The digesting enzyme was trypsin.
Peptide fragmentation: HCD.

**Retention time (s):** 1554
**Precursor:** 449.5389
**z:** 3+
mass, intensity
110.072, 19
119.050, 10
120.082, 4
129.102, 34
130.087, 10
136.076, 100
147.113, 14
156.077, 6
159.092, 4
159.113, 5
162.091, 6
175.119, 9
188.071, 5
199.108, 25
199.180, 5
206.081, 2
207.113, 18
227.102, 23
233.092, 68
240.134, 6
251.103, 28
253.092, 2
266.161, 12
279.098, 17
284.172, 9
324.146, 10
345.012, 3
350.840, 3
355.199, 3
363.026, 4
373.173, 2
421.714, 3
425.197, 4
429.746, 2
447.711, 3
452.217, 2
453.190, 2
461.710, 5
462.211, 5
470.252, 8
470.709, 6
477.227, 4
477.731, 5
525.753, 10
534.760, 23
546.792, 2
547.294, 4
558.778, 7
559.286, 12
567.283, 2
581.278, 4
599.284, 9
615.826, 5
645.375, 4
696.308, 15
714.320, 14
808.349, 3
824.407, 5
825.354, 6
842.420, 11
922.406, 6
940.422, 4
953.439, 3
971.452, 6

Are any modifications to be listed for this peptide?
No, nothing to report.

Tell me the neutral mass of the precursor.
Computed: 1345.595 Da. Method: (m/z − 1.00728) × 3.

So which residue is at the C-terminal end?
Lysine, K.

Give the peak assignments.
147.113 y1 +K
284.172 y2 +H
470.252 y3 +W
714.320 y5 +DE
842.420 y6 +K
421.714 y6++
971.452 y7 +E
534.760 y8++ +P
279.098 b2 +YD
129.102 y1-H2O
130.087 y1-NH3
266.161 y2-H2O
581.278 y4-H2O
696.308 y5-H2O
824.407 y6-H2O
477.227 y7-H2O++
525.753 y8-H2O++
251.103 a2
199.108 int PE-CO
227.102 int PE
324.146 int WH
355.199 int PEK
373.173 int EKD
453.190 int EWH
110.072 H immonium
136.076 Y immonium
159.092 W immonium
477.731 y7-H2O++ iso1

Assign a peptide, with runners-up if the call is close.
YDPEKDEWHK
Estimated probability: 0.99

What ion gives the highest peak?
m/z 136.076 represents Y immonium, namely the immonium ion of tyrosine.

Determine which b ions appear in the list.
b2.